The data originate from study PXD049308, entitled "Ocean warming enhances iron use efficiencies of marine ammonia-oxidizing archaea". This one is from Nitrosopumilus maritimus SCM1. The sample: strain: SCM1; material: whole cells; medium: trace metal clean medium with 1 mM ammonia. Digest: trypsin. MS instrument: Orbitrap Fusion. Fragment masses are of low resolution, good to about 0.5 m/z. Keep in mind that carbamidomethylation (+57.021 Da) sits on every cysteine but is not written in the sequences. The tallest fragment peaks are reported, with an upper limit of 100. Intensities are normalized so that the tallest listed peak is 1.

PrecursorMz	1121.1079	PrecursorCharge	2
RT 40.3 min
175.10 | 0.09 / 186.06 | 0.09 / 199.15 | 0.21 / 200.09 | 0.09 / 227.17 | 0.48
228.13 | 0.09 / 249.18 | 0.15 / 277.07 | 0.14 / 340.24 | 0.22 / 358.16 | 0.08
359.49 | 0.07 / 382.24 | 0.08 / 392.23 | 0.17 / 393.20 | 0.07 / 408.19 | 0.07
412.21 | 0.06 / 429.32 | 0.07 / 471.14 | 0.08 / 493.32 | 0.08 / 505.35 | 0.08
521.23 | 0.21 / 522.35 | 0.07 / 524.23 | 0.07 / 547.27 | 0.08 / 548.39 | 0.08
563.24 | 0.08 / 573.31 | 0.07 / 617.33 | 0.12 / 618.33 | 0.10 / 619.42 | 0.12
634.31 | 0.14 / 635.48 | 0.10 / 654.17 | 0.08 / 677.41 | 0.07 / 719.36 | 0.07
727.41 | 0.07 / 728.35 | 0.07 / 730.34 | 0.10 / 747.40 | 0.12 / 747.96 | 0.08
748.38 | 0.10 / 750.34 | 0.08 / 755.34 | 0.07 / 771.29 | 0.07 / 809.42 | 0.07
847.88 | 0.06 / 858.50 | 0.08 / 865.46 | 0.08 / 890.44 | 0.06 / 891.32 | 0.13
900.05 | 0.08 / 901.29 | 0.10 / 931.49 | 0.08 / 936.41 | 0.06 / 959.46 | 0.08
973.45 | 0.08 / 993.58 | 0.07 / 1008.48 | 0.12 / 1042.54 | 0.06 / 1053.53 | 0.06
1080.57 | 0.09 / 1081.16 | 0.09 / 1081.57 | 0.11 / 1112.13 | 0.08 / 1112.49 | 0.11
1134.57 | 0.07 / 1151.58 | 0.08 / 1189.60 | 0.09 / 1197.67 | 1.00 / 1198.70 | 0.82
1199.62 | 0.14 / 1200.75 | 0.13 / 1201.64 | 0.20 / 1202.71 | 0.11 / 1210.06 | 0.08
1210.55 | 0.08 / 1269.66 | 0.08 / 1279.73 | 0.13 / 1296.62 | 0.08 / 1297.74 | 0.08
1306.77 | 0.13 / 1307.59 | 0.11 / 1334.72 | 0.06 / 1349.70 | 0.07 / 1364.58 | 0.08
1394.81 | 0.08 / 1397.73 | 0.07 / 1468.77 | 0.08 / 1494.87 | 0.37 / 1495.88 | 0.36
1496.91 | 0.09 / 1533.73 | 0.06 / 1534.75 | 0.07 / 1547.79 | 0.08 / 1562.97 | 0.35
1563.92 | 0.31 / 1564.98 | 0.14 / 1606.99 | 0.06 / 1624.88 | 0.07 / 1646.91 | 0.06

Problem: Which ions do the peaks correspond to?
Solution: 199.15: a2 | 227.17: b2 | 340.24: b3 | 617.33: y5 | 618.33: b5 | 719.36: a6 | 730.34: y6 | 747.40: b6 | 747.96: y13^2 | 858.50: y7 | 1008.48: y17^2 | 1112.13: precursor-H2O^2 | 1197.67: y10 | 1198.70: y10+i | 1279.73: y11-NH3 | 1296.62: y11 | 1297.74: y11+i | 1397.73: y12 | 1494.87: y13 | 1495.88: y13+i | 1624.88: b14

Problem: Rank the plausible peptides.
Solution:
- IIIYDEPTVPEIQINNIEK (prob. 99%)

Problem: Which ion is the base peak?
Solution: m/z 1197.67 is identified as y10, representing the last 10 residues (PEIQINNIEK), charge 1+.

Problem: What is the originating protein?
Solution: Uncharacterized protein (Nmar_0677, A9A484), residues 6 to 24.

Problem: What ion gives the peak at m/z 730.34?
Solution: The peak at m/z 730.34 is the ion y6, which here means the last 6 residues (INNIEK), charge 1+.

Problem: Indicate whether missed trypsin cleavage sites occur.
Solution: None present.